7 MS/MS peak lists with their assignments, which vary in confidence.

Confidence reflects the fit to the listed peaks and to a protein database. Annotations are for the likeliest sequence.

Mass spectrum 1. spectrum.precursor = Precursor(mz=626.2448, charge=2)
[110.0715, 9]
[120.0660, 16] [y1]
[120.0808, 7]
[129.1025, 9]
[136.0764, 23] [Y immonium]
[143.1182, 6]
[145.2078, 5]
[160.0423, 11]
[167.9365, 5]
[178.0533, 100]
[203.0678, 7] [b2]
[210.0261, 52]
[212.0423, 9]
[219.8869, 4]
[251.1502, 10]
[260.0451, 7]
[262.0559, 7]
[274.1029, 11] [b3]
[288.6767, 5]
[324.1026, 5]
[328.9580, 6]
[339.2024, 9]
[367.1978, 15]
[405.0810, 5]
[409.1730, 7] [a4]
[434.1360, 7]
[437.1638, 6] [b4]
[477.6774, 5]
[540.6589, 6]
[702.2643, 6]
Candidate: SDAYYC(+57.02)TGDVT
ID confidence: moderate, 75%

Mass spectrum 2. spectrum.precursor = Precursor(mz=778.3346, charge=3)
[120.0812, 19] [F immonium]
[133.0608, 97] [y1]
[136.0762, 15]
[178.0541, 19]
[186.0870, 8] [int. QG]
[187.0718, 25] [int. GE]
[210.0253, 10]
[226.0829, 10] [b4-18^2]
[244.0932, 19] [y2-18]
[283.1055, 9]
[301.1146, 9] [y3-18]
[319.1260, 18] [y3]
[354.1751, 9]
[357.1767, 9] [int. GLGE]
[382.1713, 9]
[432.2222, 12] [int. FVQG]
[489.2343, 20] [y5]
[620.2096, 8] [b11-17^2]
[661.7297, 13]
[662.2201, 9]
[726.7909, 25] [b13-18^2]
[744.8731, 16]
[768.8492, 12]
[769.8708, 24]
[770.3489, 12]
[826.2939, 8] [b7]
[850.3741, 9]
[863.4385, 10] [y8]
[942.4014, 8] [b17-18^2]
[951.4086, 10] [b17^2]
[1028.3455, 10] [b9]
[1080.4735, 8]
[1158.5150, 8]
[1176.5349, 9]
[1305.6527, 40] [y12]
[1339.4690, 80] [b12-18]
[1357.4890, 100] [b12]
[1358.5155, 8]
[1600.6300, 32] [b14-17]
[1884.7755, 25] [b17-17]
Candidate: HDSEQDNSDNNTIFVQGLGEN
ID confidence: high, 90%
Chemical formula: C94H141N29O41
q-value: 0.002

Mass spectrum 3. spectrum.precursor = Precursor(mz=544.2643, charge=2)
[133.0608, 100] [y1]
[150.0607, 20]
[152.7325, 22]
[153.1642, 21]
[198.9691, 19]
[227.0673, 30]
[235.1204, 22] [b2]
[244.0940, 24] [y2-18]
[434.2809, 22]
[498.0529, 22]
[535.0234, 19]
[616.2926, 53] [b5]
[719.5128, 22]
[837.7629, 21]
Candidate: HPFSFPLEN
ID confidence: moderate, 80%

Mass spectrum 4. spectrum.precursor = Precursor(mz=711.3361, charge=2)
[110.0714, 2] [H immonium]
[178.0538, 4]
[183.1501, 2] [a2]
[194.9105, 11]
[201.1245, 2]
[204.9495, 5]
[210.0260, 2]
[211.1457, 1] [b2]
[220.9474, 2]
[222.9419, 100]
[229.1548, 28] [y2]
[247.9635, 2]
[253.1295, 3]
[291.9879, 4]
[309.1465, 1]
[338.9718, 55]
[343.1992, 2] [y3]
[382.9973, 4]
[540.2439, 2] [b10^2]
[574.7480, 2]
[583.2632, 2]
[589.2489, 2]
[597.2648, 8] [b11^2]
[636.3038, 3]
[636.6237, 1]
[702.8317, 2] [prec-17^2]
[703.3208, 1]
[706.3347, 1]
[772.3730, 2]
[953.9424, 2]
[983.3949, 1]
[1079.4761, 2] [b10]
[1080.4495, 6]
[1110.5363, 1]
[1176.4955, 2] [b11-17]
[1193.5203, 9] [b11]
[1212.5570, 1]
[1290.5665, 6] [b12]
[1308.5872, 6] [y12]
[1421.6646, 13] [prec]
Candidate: LPGQEDHSSQNPL
ID confidence: moderate, 80%

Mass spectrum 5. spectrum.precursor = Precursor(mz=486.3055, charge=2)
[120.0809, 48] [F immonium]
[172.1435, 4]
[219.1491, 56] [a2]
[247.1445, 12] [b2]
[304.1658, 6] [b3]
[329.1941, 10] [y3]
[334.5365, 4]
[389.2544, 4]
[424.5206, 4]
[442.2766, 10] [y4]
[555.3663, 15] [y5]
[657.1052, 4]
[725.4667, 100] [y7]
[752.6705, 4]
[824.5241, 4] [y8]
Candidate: FVGLLIGPR
ID confidence: very high, 99%
Chemical formula: C47H78N12O10
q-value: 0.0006

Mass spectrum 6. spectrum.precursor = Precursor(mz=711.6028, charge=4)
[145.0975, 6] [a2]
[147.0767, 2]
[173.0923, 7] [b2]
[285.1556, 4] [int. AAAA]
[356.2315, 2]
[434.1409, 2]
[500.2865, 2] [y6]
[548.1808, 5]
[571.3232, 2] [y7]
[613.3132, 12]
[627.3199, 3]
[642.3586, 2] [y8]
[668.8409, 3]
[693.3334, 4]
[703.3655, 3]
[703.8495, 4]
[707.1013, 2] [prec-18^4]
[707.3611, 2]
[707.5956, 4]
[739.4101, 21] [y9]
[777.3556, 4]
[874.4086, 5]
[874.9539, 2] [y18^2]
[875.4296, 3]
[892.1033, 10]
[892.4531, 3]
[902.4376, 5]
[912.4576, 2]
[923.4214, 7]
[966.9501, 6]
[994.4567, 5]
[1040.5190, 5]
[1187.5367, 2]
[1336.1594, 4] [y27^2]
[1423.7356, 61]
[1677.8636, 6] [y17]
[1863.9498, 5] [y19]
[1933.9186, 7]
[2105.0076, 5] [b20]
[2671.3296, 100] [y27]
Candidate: ATPARPGEAEDAAERPLQDEPAAAAGPGK
ID confidence: high, 90%
Chemical formula: C119H191N37O44
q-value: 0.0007

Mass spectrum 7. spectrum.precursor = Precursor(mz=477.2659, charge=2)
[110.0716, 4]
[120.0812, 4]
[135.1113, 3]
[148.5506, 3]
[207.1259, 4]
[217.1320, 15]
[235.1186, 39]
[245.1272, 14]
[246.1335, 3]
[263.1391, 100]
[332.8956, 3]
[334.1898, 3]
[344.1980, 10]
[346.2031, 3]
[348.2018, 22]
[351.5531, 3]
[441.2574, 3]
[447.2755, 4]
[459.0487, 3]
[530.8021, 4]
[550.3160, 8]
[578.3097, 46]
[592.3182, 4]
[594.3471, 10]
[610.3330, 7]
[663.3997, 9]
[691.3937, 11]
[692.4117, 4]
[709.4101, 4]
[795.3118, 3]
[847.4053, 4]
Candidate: unknown

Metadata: The biological source of the sample is Homo sapiens. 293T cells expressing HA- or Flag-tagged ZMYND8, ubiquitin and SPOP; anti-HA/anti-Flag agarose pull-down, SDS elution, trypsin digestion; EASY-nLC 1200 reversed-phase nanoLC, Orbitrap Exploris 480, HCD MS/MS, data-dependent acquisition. Digestion protease: trypsin. Fragment m/z values are singly charged equivalents where a charge could be assigned, and as recorded otherwise.